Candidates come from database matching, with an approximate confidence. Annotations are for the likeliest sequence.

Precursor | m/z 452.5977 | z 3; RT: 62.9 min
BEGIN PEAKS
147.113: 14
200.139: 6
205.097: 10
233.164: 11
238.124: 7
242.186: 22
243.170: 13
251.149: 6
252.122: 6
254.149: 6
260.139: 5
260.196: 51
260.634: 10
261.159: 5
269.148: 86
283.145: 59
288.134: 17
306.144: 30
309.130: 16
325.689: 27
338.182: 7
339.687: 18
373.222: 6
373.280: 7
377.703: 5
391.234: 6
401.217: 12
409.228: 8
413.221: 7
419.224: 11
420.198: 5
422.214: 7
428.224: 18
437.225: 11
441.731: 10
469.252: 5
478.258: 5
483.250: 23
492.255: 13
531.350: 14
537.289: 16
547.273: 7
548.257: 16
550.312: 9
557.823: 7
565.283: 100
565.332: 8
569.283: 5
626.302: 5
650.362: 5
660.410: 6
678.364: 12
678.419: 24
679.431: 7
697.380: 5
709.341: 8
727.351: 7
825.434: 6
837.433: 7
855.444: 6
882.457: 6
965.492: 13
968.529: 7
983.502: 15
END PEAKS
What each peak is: y2 +KL (260.20), y3 +L (373.28), y5 +GT (531.35), y6 +F (678.42), y10++ (550.31), b5 (428.22), b6 +H (565.28), b6++ (283.15), b7 +L (678.36), b7++ (339.69), b8 +F (825.43), b8++ (413.22), b9 +G (882.46), b9++ (441.73), b10 +T (983.50), b10++ (492.26), y2-H2O (242.19), y2-NH3 (243.17), y6-H2O (660.41), b6-H2O (547.27), b6-NH3 (548.26), b10-H2O (965.49), b10-H2O++ (483.25), a6 (537.29), AK internal (200.14), FG internal (205.10), LF-CO internal (233.16), HL internal (251.15), LF internal (261.16), FGT-H2O internal (288.13), FGT internal (306.14), GNH internal (309.13), GNHL internal (422.21), KGNH internal (437.23)
Putative peptide: GAKGNHLFGTLKL
Estimated confidence: 0.99
Modified residues: none; Formula: C62H102N18O16; Calculated mass: 1354.7721 Da; Precursor error: -0.6 ppm; Intensity explained: 66%; Order taken from the database: G1-K3, G4-N5, K12-L13

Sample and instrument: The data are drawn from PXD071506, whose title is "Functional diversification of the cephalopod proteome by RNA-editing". Species listed for the study: Homo sapiens and Doryteuthis pealeii. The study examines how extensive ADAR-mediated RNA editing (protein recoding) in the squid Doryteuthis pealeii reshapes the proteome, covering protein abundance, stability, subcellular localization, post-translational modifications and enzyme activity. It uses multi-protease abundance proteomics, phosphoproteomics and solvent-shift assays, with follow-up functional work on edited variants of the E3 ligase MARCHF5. enzyme=trypsin. The fragmentation method was HCD, and the measurements were made on Orbitrap Exploris 480.